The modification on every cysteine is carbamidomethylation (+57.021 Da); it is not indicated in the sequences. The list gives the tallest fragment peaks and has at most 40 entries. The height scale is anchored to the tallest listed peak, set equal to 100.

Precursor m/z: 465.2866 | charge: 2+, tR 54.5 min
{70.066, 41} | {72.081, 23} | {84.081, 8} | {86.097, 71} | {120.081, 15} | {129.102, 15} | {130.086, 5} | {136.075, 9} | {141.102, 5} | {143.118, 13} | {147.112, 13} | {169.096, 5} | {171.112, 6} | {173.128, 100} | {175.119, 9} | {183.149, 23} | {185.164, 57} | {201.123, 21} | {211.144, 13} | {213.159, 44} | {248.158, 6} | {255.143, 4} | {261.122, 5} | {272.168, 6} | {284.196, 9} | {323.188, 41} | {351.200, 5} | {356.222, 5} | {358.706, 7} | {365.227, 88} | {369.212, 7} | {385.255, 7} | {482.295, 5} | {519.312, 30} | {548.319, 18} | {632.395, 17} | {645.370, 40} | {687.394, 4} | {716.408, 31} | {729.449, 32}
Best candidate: SLPLSALTK
ID confidence: very strong
Theoretical neutral mass: 928.5593 Da | Explained intensity: 58% | Cleavages seen: 5 of 8 | Source protein: Dolichyl-diphosphooligosaccharide--protein glycosyltransferase subunit 2 (A0A7M7G6W1) | Protein's organism: Nasonia vitripennis | Residues the ladder does not order: S1-L2, S5-L7
Fragment annotation: 147.112 = y1; 248.158 = y2; 519.312 = y5; 632.395 = y6; 729.449 = y7; 365.227 = y7++; 201.123 = b2; 129.102 = y1-H2O; 130.086 = y1-NH3; 356.222 = y7-H2O++; 173.128 = a2; 183.149 = internal LP-CO; 211.144 = internal LP; 369.212 = internal PLSA; 482.295 = internal PLSAL; 70.066 = imm P; 84.081 = imm K-NH3; 86.097 = imm L/I
Another precursor seems to contribute: LVAPYLPR (2+, m/z 464.78): 175.119 = y1; 213.159 = b2; 284.196 = b3; 385.255 = y3; 548.319 = y4; 645.370 = y5; 716.408 = y6

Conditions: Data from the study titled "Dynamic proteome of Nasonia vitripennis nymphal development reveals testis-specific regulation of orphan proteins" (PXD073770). Source species: Nasonia vitripennis. Proteolysis was carried out with trypsin. Mass spectrometer: Q Exactive HF.